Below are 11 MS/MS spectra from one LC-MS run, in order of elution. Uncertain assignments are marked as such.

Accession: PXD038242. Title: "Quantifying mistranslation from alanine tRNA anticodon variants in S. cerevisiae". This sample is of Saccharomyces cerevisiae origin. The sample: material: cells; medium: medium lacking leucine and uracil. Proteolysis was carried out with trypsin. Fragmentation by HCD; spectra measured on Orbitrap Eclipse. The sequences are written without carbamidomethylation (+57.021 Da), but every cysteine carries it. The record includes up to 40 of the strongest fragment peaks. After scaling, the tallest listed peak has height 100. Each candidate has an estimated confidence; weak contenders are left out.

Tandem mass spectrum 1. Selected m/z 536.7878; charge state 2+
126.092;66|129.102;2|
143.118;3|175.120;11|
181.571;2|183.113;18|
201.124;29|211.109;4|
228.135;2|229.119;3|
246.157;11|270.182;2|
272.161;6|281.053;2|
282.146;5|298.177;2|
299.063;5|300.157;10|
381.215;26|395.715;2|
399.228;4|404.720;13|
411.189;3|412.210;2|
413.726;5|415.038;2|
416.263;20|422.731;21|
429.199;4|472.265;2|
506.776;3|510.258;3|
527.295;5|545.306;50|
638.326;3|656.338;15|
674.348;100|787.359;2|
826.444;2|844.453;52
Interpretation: EVK(ac)EEK(ac)AR (prob. 90%)
Peak annotations: 175.120 = y(1) +R, 246.157 = y(2) +A, 416.263 = y(3) +K(ac), 545.306 = y(4) +E, 674.348 = y(5) +E, 844.453 = y(6) +K(ac), 422.731 = y(6)++, 472.265 = y(7)++ +V, 229.119 = b(2) +EV, 399.228 = b(3) +K(ac), 527.295 = y(4)-H2O, 656.338 = y(5)-H2O, 826.444 = y(6)-H2O, 413.726 = y(6)-H2O++, 211.109 = b(2)-H2O, 381.215 = b(3)-H2O, 510.258 = b(4)-H2O, 201.124 = a(2), 270.182 = internal VK(ac), 272.161 = internal K(ac)E-CO, 282.146 = internal K(ac)E-H2O, 300.157 = internal K(ac)E, 411.189 = internal K(ac)EE-H2O, 429.199 = internal K(ac)EE, 126.092 = K(ac)-NH3 immonium, 143.118 = K(ac) immonium

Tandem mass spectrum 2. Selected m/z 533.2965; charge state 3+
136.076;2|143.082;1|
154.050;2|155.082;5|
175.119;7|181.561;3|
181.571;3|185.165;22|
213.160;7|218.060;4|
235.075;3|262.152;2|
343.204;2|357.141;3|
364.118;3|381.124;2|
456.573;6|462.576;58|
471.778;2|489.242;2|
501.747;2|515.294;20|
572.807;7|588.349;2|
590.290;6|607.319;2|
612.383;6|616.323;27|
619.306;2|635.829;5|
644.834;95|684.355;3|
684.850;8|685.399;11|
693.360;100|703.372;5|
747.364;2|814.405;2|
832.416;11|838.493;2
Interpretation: LVPGSDSSSRPK(ac)K(ac)R (prob. 90%)
Peak annotations: 175.119 = y(1) +R, 612.383 = y(4) +PK(ac)K(ac), 471.778 = y(7)++ +SSR, 515.294 = y(8)++ +S, 572.807 = y(9)++ +D, 616.323 = y(10)++ +S, 644.834 = y(11)++ +G, 693.360 = y(12)++ +P, 462.576 = y(12)+++, 213.160 = b(2) +LV, 838.493 = y(6)-NH3, 607.319 = y(10)-H2O++, 635.829 = y(11)-H2O++, 684.355 = y(12)-H2O++, 684.850 = y(12)-NH3++, 703.372 = b(13)-H2O++, 185.165 = a(2), 155.082 = internal PG, 357.141 = internal PGSD

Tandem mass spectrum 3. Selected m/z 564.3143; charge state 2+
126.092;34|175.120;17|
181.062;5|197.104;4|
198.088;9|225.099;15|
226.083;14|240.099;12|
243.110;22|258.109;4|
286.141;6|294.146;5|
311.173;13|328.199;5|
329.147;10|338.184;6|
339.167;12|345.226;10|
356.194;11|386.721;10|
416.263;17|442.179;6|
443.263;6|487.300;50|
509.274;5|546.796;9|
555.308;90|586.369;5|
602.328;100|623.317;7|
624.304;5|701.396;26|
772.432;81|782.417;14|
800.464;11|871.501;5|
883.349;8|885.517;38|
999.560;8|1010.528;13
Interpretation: QNIK(ac)DAAK(ac)R (prob. 90%)
Peak annotations: 175.120 = y(1) +R, 345.226 = y(2) +K(ac), 416.263 = y(3) +A, 487.300 = y(4) +A, 602.328 = y(5) +D, 772.432 = y(6) +K(ac), 386.721 = y(6)++, 885.517 = y(7) +I, 443.263 = y(7)++, 999.560 = y(8) +N, 243.110 = b(2) +QN, 356.194 = b(3) +I, 225.099 = b(2)-H2O, 226.083 = b(2)-NH3, 338.184 = b(3)-H2O, 339.167 = b(3)-NH3, 509.274 = b(4)-NH3, 623.317 = b(5)-H2O, 624.304 = b(5)-NH3, 328.199 = a(3), 555.308 = precursor-H2O++, 258.109 = internal DAA, 286.141 = internal K(ac)D, 126.092 = K(ac)-NH3 immonium

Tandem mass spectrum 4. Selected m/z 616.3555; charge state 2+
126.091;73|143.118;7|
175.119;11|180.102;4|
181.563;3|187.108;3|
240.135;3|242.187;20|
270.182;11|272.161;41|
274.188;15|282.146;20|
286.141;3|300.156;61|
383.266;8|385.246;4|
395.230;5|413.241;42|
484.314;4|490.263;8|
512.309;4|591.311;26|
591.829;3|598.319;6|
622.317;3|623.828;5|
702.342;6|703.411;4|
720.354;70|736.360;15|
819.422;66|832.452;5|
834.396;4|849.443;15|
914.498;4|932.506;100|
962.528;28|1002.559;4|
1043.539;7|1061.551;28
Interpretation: K(ac)VLLNTTSSAR (prob. 75%)
Peak annotations: 175.119 = y(1) +R, 622.317 = y(6), 736.360 = y(7) +N, 849.443 = y(8) +L, 962.528 = y(9) +L, 270.182 = b(2) +K(ac)V, 383.266 = b(3) +L, 143.118 = a(1), 242.187 = a(2), 126.091 = K(ac)-NH3 immonium

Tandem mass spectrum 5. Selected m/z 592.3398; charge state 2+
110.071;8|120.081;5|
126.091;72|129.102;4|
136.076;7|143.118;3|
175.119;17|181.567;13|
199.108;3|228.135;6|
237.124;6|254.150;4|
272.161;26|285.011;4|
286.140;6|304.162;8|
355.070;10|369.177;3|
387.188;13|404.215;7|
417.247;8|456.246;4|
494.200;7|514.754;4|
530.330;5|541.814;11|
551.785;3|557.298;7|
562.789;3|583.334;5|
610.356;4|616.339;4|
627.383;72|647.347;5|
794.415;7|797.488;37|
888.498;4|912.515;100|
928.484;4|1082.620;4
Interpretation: TK(ac)DK(ac)PLLER (prob. 90%)
Peak annotations: 175.119 = y(1) +R, 304.162 = y(2) +E, 417.247 = y(3) +L, 530.330 = y(4) +L, 627.383 = y(5) +P, 797.488 = y(6) +K(ac), 912.515 = y(7) +D, 1082.620 = y(8) +K(ac), 541.814 = y(8)++, 272.161 = b(2) +TK(ac), 387.188 = b(3) +D, 557.298 = b(4) +K(ac), 610.356 = y(5)-NH3, 254.150 = b(2)-H2O, 369.177 = b(3)-H2O, 583.334 = precursor-H2O++, 286.140 = internal K(ac)D, 456.246 = internal K(ac)DK(ac), 126.091 = K(ac)-NH3 immonium, 143.118 = K(ac) immonium

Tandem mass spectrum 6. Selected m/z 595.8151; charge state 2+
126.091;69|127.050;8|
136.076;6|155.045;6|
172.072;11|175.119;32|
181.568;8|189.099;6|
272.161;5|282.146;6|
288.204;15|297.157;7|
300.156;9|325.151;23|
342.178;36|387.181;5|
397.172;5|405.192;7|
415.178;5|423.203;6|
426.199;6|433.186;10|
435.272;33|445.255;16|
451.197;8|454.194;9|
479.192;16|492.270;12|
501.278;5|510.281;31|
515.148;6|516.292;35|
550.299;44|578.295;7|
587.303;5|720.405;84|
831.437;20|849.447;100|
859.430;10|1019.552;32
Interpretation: GNK(ac)EK(ac)DFLR (prob. 90%)
Peak annotations: 175.119 = y(1) +R, 288.204 = y(2) +L, 435.272 = y(3) +F, 550.299 = y(4) +D, 720.405 = y(5) +K(ac), 849.447 = y(6) +E, 1019.552 = y(7) +K(ac), 510.281 = y(7)++, 172.072 = b(2) +GN, 342.178 = b(3) +K(ac), 831.437 = y(6)-H2O, 501.278 = y(7)-H2O++, 155.045 = b(2)-NH3, 325.151 = b(3)-NH3, 454.194 = b(4)-NH3, 587.303 = precursor-NH3++, 272.161 = internal K(ac)E-CO, 282.146 = internal K(ac)E-H2O, 300.156 = internal K(ac)E, 126.091 = K(ac)-NH3 immonium

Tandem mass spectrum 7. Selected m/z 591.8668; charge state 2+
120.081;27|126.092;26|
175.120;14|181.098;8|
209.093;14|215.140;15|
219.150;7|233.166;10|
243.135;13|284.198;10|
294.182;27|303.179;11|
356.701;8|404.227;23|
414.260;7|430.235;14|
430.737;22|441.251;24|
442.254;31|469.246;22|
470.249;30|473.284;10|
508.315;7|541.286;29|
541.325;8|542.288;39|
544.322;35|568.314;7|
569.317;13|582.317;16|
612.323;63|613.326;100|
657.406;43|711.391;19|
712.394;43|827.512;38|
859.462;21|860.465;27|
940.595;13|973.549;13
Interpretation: ELIK(ac)LAQK(ac)R (prob. 90%)
Peak annotations: 175.120 = y(1) +R, 473.284 = y(3) +QK(ac), 544.322 = y(4) +A, 657.406 = y(5) +L, 827.512 = y(6) +K(ac), 414.260 = y(6)++, 940.595 = y(7) +I, 243.135 = b(2) +EL, 508.315 = b(4)-H2O, 215.140 = a(2), 126.092 = K(ac)-NH3 immonium

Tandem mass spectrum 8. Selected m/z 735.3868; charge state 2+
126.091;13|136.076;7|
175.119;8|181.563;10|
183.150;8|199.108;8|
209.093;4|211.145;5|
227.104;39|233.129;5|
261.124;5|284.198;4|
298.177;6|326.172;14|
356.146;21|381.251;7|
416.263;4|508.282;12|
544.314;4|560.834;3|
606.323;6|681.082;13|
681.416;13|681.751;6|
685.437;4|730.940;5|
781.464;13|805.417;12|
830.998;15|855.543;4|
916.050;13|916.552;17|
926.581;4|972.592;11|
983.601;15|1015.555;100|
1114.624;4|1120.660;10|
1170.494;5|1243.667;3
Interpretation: (ac)-SPEVPIAQGTSVSR (prob. 40%)
Peak annotations: 175.119 = y(1) +R, 606.323 = y(6), 805.417 = y(8) +AQ, 1015.555 = y(10) +PI, 508.282 = y(10)++, 1114.624 = y(11) +V, 1243.667 = y(12) +E, 227.104 = b(2) +(ac)-SP, 356.146 = b(3) +E, 209.093 = b(2)-H2O, 199.108 = a(2), 183.150 = internal PI-CO, 211.145 = internal PI, 326.172 = internal PEV, 381.251 = internal VPIA

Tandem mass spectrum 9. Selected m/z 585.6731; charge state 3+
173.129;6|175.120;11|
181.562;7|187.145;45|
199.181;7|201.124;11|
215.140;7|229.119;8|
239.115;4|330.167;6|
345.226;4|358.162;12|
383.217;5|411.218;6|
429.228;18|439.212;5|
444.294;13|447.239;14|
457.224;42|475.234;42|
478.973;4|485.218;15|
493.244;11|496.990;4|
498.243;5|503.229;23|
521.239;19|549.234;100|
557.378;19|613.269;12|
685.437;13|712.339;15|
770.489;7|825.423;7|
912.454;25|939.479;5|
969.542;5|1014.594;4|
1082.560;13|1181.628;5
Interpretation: LLDTK(ac)QDTLQLVK(ac)R (prob. 40%)
Peak annotations: 175.120 = y(1) +R, 345.226 = y(2) +K(ac), 444.294 = y(3) +V, 557.378 = y(4) +L, 685.437 = y(5) +Q, 1014.594 = y(8) +DTL, 939.479 = b(8)-H2O, 199.181 = a(2)

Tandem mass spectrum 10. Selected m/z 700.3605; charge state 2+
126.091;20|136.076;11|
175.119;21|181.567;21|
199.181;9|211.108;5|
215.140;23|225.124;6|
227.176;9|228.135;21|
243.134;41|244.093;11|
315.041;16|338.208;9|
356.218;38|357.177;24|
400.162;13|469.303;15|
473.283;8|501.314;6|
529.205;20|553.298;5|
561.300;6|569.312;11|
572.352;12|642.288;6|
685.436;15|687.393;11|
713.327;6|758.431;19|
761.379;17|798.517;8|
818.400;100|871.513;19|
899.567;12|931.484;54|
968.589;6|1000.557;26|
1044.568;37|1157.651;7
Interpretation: (ac)-GYHEIAWVINR (prob. 75%)
Peak annotations: 175.119 = y(1) +R, 501.314 = y(4) +VIN, 687.393 = y(5) +W, 758.431 = y(6) +A, 871.513 = y(7) +I, 1000.557 = y(8) +E, 569.312 = y(9)++ +H, 400.162 = b(3) +(ac)-GYH, 529.205 = b(4) +E, 642.288 = b(5) +I, 713.327 = b(6) +A, 136.076 = Y immonium

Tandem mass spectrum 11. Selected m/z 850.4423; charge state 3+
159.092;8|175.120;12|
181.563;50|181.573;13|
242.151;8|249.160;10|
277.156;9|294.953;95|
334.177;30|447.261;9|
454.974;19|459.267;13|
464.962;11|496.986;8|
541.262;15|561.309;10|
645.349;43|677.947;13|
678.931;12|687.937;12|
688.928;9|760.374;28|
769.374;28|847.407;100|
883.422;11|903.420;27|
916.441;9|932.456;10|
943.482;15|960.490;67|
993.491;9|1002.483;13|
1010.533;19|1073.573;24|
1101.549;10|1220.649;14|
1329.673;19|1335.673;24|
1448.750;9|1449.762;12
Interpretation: AVYINPSGEK(ac)IDFLLSDWNK(ac)R (prob. 90%)
Peak annotations: 175.120 = y(1) +R, 459.267 = y(3) +NK(ac), 645.349 = y(4) +W, 760.374 = y(5) +D, 847.407 = y(6) +S, 960.490 = y(7) +L, 1073.573 = y(8) +L, 1220.649 = y(9) +F, 1335.673 = y(10) +D, 1448.750 = y(11) +I, 334.177 = b(3) +AVY, 447.261 = b(4) +I, 561.309 = b(5) +N, 1101.549 = b(10), 1329.673 = b(12) +ID, 249.160 = internal YI-CO, 277.156 = internal YI, 541.262 = internal PSGEK(ac), 159.092 = W immonium, 1449.762 = y(11) 13C